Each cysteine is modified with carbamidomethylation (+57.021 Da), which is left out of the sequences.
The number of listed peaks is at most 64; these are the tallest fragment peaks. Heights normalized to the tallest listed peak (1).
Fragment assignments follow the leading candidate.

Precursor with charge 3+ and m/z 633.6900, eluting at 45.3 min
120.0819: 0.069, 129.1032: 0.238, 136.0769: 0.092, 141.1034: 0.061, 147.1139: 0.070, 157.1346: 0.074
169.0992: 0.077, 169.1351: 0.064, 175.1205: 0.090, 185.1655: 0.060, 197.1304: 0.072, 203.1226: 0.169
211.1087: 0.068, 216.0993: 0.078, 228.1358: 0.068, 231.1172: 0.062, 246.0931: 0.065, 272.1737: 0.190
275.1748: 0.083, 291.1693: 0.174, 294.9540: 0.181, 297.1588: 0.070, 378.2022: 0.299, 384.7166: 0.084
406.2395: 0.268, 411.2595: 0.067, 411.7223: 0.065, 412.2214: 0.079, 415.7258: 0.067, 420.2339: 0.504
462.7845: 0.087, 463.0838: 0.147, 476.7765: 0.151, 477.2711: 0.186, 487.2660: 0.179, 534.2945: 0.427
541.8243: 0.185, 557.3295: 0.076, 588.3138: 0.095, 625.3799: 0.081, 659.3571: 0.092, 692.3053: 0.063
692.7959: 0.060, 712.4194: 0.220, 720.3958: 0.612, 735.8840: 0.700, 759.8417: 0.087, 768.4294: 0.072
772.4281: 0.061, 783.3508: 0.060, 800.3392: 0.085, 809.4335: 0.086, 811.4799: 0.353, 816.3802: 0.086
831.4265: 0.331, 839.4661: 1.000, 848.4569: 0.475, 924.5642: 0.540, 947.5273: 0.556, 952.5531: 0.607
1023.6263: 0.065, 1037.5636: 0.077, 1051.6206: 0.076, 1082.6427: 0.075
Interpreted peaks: 147.1139 y1, 291.1693 y3, 378.2022 y4, 477.2711 y5, 534.2945 y6, 720.3958 y8, 848.4569 y9, 947.5273 y10, 420.2339 b8²⁺, 476.7765 b9²⁺, 129.1032 y1-H2O, 831.4265 y9-NH3, 415.7258 y9-H2O²⁺, 839.4661 b17-H2O²⁺, 203.1226 VM-CO internal, 216.0993 QS internal, 228.1358 VQ internal, 231.1172 VM internal
Sequences that fit:
#1 (+42.01)-GVKVMPNAIVQSVGVSSGK - very high
Mods: acetylation on the N-terminus | Molecular formula: C82H143N23O26S | Theoretical neutral mass: 1898.0295 Da | Error: +9.8 ppm | Bond coverage: 9 of 18 | Organism: Homo sapiens | Order not fixed by the main ion series: G1-A8, S12-V13, S17-G18

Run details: Sample species: Homo sapiens. Note that fragmentation was by HCD.